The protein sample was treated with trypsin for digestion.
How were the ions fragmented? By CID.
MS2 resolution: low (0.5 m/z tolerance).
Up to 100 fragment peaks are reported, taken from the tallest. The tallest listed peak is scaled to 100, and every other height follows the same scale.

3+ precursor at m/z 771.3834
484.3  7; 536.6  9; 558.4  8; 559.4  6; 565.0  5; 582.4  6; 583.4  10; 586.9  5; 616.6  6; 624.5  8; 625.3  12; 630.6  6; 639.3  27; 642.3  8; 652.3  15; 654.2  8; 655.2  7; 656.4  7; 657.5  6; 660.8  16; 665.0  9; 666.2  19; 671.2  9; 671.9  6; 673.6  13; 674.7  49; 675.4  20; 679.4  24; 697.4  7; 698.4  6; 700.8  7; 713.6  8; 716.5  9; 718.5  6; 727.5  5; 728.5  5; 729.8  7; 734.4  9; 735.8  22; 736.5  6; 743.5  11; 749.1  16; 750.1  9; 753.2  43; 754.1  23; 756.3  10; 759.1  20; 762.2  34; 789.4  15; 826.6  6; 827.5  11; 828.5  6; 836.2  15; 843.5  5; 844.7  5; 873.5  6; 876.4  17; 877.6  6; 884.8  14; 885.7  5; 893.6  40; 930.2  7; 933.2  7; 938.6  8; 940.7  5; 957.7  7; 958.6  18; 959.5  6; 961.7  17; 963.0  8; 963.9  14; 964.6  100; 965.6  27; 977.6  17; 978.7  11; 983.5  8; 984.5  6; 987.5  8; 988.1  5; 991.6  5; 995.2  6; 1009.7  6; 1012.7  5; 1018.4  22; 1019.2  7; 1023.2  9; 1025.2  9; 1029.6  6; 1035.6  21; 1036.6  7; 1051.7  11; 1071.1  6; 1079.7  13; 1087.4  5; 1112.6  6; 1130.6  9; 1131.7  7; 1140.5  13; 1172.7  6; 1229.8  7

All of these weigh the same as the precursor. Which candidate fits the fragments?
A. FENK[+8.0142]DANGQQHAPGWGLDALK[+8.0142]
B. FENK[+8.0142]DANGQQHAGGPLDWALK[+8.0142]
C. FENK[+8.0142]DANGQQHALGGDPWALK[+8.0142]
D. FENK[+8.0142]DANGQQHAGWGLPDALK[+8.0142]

Choice A (FENK[+8.0142]DANGQQHAPGWGLDALK[+8.0142]).

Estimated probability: 99%
Peak annotations: y11^2 = 586.9, y6 = 624.5, b5-NH3 = 625.3, b11^2 = 639.3, b5 = 642.3, b12^2 = 674.7, b7 = 827.5, b7 isotope = 828.5, y16^2 or b15-H2O^2 = 836.2, y17^2 = 893.6, y18^2 = 961.7, y9 = 964.6, y9 isotope = 965.6, b19^2 = 1023.2, y10 = 1035.6, y10 isotope = 1036.6, b20^2 = 1079.7, b10 = 1140.5, y11 = 1172.7